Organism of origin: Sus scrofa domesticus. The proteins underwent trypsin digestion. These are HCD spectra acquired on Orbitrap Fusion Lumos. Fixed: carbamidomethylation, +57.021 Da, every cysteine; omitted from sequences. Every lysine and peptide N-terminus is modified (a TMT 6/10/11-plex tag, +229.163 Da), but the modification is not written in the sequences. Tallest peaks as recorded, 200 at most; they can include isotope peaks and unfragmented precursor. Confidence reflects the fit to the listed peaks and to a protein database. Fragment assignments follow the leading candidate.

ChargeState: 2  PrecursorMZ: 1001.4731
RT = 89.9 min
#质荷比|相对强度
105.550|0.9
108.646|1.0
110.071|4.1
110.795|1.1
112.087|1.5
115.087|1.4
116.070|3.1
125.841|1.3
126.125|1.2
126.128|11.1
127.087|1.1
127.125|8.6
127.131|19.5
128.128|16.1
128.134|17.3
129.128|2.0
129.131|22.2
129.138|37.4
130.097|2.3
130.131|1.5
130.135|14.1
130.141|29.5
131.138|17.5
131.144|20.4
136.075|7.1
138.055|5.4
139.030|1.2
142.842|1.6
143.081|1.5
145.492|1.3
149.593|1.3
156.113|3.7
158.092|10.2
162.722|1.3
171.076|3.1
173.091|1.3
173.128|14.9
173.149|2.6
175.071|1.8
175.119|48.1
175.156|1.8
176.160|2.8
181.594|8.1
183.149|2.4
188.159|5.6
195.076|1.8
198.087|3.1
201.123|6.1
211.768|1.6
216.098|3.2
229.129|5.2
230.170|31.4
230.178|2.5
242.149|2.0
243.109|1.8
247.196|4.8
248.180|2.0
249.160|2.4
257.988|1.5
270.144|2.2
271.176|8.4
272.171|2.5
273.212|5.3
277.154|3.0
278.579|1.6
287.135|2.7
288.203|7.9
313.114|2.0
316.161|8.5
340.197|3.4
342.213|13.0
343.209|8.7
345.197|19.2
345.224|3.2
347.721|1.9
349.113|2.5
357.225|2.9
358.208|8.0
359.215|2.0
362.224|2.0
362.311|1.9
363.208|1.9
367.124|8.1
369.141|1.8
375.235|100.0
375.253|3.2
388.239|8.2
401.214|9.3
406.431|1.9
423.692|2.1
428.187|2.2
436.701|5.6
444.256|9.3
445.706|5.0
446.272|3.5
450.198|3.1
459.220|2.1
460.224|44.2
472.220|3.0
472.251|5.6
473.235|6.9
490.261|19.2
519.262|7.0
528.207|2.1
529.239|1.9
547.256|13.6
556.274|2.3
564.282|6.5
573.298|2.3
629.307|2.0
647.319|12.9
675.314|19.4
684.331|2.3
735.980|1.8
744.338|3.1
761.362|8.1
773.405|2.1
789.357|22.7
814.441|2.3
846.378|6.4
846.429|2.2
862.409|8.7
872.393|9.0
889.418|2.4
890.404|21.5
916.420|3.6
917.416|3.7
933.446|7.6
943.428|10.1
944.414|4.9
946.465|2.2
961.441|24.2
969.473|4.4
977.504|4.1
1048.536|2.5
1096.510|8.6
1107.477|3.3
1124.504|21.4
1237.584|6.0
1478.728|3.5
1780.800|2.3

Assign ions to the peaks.
y1 = 175.119; y2 = 288.203; y3 = 375.235; y4 = 490.261; b1 = 345.197; b2 = 460.224; b3 = 547.256; b4 = 675.314; b5 = 789.357; b6 = 890.404; b7 = 961.441; b8 = 1124.504; b9 = 1237.584; y1-NH3 = 158.092; y2-NH3 = 271.176; y3-H2O = 357.225; y3-NH3 = 358.208; y4-H2O = 472.251; y4-NH3 = 473.235; y5-CH4SO = 573.298; y7-CH4SO = 814.441; y8-CH4SO = 977.504; y9-CH4SO = 1048.536; y13-CH4SO = 1478.728; b3-H2O = 529.239; b6-H2O = 872.393; b7-H2O = 943.428; b7-NH3 = 944.414; b8-NH3 = 1107.477; a3 = 519.262; a4 = 647.319; a5 = 761.362; a6 = 862.409; a7 = 933.446; a8 = 1096.510; p-CH4SO++ = 969.473; internal TA = 173.091; internal SL-CO = 173.128; internal SQ-H2O = 198.087; internal SL = 201.123; internal SQ = 216.098; internal LQ = 242.149; internal QN = 243.109; internal YL-CO = 249.160; internal YL = 277.154; internal NTA = 287.135; internal NTAY = 450.198; imm R-NH3 = 112.087; imm Y = 136.075; whole tag = 230.170; reporter ion = 126.125; reporter ion = 126.128; reporter ion = 127.125; reporter ion = 127.131; reporter ion = 128.128; reporter ion = 128.134; reporter ion = 129.128; reporter ion = 129.131; reporter ion = 129.138; reporter ion = 130.131; reporter ion = 130.135; reporter ion = 130.141; reporter ion = 131.138; reporter ion = 131.144; y3-NH3 isotope = 359.215

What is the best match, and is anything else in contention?
1) DDSQNTAYLQM[Oxidation]DSLR [high]

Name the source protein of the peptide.
IgG heavy chain (IGHG, L8AXK3), residues 93 to 107.

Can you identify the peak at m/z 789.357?
m/z 789.357 is labelled b5, which refers to the first 5 residues (DDSQN), charge 1+.